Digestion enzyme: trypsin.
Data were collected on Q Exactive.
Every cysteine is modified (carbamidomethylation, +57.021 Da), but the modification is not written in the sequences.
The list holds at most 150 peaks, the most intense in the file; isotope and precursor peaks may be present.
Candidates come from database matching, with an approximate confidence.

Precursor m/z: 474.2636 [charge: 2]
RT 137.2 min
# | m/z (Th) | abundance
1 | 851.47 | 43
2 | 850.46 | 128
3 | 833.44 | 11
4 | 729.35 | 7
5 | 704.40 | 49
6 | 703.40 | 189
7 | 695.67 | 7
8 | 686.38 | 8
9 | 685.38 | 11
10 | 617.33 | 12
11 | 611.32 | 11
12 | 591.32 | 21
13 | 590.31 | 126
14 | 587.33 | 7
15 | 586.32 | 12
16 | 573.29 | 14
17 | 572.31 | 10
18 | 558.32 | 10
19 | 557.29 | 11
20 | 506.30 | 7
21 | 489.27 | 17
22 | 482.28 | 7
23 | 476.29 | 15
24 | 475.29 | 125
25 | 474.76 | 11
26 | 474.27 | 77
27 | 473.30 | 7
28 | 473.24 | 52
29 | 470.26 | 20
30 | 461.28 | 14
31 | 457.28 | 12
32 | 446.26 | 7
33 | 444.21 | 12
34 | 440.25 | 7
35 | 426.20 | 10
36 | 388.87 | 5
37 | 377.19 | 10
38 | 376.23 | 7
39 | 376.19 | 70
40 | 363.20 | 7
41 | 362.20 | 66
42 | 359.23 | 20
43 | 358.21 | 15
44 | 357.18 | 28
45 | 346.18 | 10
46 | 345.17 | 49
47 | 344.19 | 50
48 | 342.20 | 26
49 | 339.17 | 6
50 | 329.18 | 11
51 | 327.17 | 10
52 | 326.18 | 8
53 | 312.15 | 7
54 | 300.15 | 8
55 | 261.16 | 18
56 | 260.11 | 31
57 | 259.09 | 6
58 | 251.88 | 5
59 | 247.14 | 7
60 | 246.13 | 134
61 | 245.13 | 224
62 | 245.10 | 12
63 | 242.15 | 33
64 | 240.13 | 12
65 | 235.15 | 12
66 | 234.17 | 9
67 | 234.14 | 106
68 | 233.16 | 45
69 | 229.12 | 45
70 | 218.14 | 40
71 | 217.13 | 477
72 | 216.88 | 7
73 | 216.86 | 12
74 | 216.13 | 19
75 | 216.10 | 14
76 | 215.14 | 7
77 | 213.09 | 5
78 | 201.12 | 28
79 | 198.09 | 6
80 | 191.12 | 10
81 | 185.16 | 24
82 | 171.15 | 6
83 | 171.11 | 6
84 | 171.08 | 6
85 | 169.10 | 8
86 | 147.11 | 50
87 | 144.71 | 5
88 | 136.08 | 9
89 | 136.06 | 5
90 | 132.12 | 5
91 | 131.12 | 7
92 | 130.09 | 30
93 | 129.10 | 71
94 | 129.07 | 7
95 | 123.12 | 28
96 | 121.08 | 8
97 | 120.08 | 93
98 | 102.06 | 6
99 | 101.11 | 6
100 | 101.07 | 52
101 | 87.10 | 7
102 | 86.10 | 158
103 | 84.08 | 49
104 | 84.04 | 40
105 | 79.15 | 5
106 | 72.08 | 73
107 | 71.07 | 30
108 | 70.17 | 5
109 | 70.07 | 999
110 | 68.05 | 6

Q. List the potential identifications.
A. PFIDLQSK
Confidence: very high

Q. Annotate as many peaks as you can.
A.
147.11,y1 +K
234.14,y2 +S
362.20,y3 +Q
590.31,y5 +DL
703.40,y6 +I
850.46,y7 +F
245.13,b2 +PF
358.21,b3 +I
586.32,b5 +DL
129.10,y1-H2O
130.09,y1-NH3
216.13,y2-H2O
344.19,y3-H2O
345.17,y3-NH3
457.28,y4-H2O
572.31,y5-H2O
573.29,y5-NH3
685.38,y6-H2O
686.38,y6-NH3
833.44,y7-NH3
217.13,a2
558.32,a5
198.09,int QS-H2O
201.12,int ID-CO
216.10,int QS
229.12,int ID
233.16,int FI-CO
242.15,int LQ
261.16,int FI
329.18,int LQS
342.20,int IDL
357.18,int DLQ
376.19,int FID
444.21,int DLQS
470.26,int IDLQ
489.27,int FIDL
70.07,immonium P
84.04,immonium Q-NH3
84.08,immonium K-NH3
86.10,immonium L/I
101.07,immonium Q
101.11,immonium K
120.08,immonium F
71.07,immonium P M+1
87.10,immonium L/I M+1
121.08,immonium F M+1
218.14,a2 M+1
234.17,int FI-CO M+1
235.15,y2 M+1
346.18,y3-NH3 M+1
363.20,y3 M+1
377.19,int FID M+1
587.33,b5 M+1
591.32,y5 M+1
704.40,y6 M+1
851.47,y7 M+1